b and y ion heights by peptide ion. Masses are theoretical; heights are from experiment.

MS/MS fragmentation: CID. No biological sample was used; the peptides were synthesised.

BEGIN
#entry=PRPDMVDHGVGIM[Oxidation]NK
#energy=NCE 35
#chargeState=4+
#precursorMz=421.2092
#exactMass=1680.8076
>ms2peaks
• 147.113;20 (y1)
• 233.624;470 (b4++)
• 254.161;370 (b2)
• 261.156;140 (y2)
• 289.652;60 (y5++)
• 291.153;10 (y8+++)
• 299.144;90 (b5++)
• 316.817;390 (b8+++)
• 329.496;110 (y9+++)
• 335.824;559 (b9+++)
• 339.186;70 (y6++)
• 348.679;100 (b6++)
• 351.214;20 (b3)
• 362.518;170 (y10+++)
• 367.697;110 (y7++)
• 368.847;240 (b10+++)
• 387.854;220 (b11+++)
• 406.192;160 (b7++)
• 408.191;320 (y3)
• 436.226;150 (y8++)
• 444.541;20 (y12+++)
• 466.241;300 (b4)
• 474.721;290 (b8++)
• 476.892;999 (y13+++)
• 493.740;410 (y9++)
• 503.232;649 (b9++)
• 512.575;80 (b14+++)
• 521.275;100 (y4)
• 528.926;170 (y14+++)
• 543.274;609 (y10++)
• 552.766;140 (b10++)
• 578.297;819 (y5)
• 581.277;549 (b11++)
• 597.281;250 (b5)
• 608.794;320 (y11++)
• 637.819;190 (b12++)
• 666.308;50 (y12++)
• 677.365;70 (y6)
• 696.350;50 (b6)
• 711.337;80 (b13++)
• 714.834;30 (y13++)
• 734.387;130 (y7)
• 811.377;60 (b7)
END

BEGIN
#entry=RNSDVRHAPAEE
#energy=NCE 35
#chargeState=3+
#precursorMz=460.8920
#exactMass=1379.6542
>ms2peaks
• 148.060;80 (y1)
• 277.103;30 (y2)
• 364.694;50 (b6++)
• 433.223;90 (b7++)
• 445.193;420 (y4)
• 454.733;879 (y8++)
• 468.742;170 (b8++)
• 473.210;999 (b4)
• 516.230;50 (y5)
• 517.268;80 (b9++)
• 552.786;320 (b10++)
• 617.308;809 (b11++)
• 653.289;20 (y6)
END

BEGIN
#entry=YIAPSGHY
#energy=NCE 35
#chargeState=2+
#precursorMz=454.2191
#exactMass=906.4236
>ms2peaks
• 182.081;30 (y1)
• 277.155;450 (b2)
• 280.627;10 (y5++)
• 316.145;40 (y6++)
• 348.192;240 (b3)
• 363.682;30 (b7++)
• 445.245;190 (b4)
• 560.246;370 (y5)
• 631.283;999 (y6)
• 726.357;30 (b7)
• 744.367;10 (y7)
END